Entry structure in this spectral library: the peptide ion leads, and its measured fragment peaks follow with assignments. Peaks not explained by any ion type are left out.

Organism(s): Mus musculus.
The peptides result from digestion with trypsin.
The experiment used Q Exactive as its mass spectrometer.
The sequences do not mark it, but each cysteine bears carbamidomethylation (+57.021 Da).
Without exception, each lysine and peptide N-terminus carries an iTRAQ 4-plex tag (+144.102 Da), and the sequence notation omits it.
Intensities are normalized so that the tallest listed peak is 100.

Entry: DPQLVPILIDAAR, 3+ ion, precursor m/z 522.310
158.092: 9 y1-NH3
175.119: 29 y1
183.149: 42 internal PI-CO
211.144: 25 internal PI
226.119: 9 internal PQ
229.129: 13 y2-NH3
246.155: 6 y2
260.136: 17 b1
317.193: 36 y3
324.227: 11 internal PIL
339.202: 13 internal PQL
342.202: 3 internal LID
415.192: 4 y4-NH3
432.220: 17 y4
434.765: 3 y8 2+
438.271: 3 internal PQLV
457.252: 10 a3
485.247: 100 b3
545.304: 29 y5
570.336: 17 a4
598.332: 69 b4
658.388: 62 y6
697.400: 22 b5
771.472: 20 y7
851.498: 3 y8-NH3
868.525: 98 y8
Probability correct: 99%

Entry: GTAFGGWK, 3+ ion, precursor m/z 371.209
120.081: 90 imm(F)
145.108: 13 intact tag
159.092: 54 imm(W)
174.136: 3 a1
202.130: 9 b1
216.113: 9 internal GW-CO
230.638: 20 y2-NH3 2+
244.108: 2 internal GW
259.152: 5 y3-NH3 2+
274.188: 2 y1-NH3
275.184: 13 a2
285.168: 8 b2-H2O
291.215: 100 y1
303.179: 34 b2
346.221: 26 a3
356.205: 9 b3-H2O
374.216: 70 b3
460.268: 4 y2-NH3
477.295: 13 y2
493.290: 8 a4
521.285: 6 b4
534.317: 6 y3
578.306: 4 b5
591.338: 9 y4
Probability correct: 99%

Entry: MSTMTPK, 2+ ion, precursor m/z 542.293
145.108: 24 intact tag
233.095: 2 internal TM
248.155: 6 a1
276.150: 8 b1
291.215: 34 y1
302.117: 4 internal STM-H2O
320.127: 2 internal STM
363.182: 3 b2
370.257: 3 y2-H2O
388.268: 100 y2
436.235: 2 a3
446.219: 9 b3-H2O
464.230: 10 b3
471.305: 3 y3-H2O
489.315: 11 y3
533.289: 4 prec-H2O 2+
567.276: 4 a4
577.260: 3 b4-H2O
595.271: 6 b4
602.347: 2 y4-H2O
620.357: 4 y4
678.308: 7 b5-H2O
696.318: 4 b5
721.404: 4 y5
790.427: 2 y6-H2O
808.437: 12 y6
Probability correct: 99%

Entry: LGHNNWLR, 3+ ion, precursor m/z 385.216
110.071: 93 imm(H)
112.087: 8 imm(R-NH3)
145.108: 29 intact tag
158.092: 21 y1-NH3
159.092: 39 imm(W)
167.093: 15 internal GH-CO
175.119: 100 y1
195.087: 9 internal GH
226.641: 17 b3 2+
229.093: 6 internal NN
229.131: 11 y3-NH3 2+
230.198: 8 a1
252.109: 7 internal HN
258.193: 17 b1
271.176: 14 y2-NH3
273.135: 9 internal NW-CO
283.662: 27 b4 2+
288.203: 49 y2
301.129: 5 internal NW
315.214: 13 b2
424.279: 33 a3
452.273: 17 b3
457.257: 5 y3-NH3
474.282: 21 y3
566.319: 5 b4
571.298: 8 y4-NH3
588.326: 13 y4
663.334: 5 b5-NH3
685.342: 9 y5-NH3
702.370: 10 y5
Probability correct: 99%

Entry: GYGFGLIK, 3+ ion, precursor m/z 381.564
120.081: 43 imm(F)
136.076: 4 imm(Y)
143.118: 8 internal GL-CO
145.108: 7 intact tag
171.113: 1 internal GL
174.134: 4 a1
202.129: 14 b1
202.654: 1 y2 2+
274.188: 1 y1-NH3
291.215: 100 y1
337.199: 14 a2
365.194: 15 b2
394.221: 3 a3
404.299: 56 y2
422.216: 53 b3
517.382: 2 y3
541.290: 32 a4
569.284: 22 b4
574.406: 3 y4
598.311: 4 a5
626.306: 32 b5
Probability correct: 99%